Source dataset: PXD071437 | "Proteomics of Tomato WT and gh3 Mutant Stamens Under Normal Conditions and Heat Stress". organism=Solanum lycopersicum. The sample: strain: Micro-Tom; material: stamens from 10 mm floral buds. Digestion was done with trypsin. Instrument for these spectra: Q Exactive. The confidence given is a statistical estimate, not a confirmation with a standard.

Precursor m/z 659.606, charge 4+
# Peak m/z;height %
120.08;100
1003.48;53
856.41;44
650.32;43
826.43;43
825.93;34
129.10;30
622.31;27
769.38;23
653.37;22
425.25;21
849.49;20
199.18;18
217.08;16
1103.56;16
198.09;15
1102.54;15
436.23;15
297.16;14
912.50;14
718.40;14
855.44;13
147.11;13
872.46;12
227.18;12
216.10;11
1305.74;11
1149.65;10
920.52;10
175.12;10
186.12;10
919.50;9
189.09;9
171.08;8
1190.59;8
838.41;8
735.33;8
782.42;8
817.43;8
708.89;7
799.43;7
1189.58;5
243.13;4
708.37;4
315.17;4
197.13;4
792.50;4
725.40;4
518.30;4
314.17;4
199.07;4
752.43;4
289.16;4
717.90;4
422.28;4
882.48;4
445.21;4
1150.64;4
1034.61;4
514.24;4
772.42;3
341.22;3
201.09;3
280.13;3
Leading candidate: LLNVNGNFISEEGVDELKEIFKK, 0.99
Modified residues: none
Theoretical neutral mass: 2634.3905 Da
Intensity explained: 41%
Bonds covered: 12 of 22
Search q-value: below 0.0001
Species: Solanum lycopersicum
Residues the ladder does not order: V4-N7, G13-V14, D15-L17, K18-I20, F21-K22
Fragment ions:
120.08 F immonium
129.10 y1-H2O+
147.11 y1+
199.18 a2+
227.18 b2+
341.22 b3+
422.28 y3+
653.37 y11++
708.37 b7-NH3+
708.89 y12-H2O++
717.90 y12++
725.40 b7+
782.42 y13++
792.50 y6+
825.93 y14++
826.43 y14++ iso1
855.44 b8-NH3+
872.46 b8+
882.48 y15++
1149.65 y9+
1305.74 y11+
Probably co-isolated: AEIVKEELFAPVLYVMK, 3+, precursor 660.37. Ions: b2+ 201.09, b3+ 314.17, y6+ 752.43, y7+ 849.49, b8+ 912.50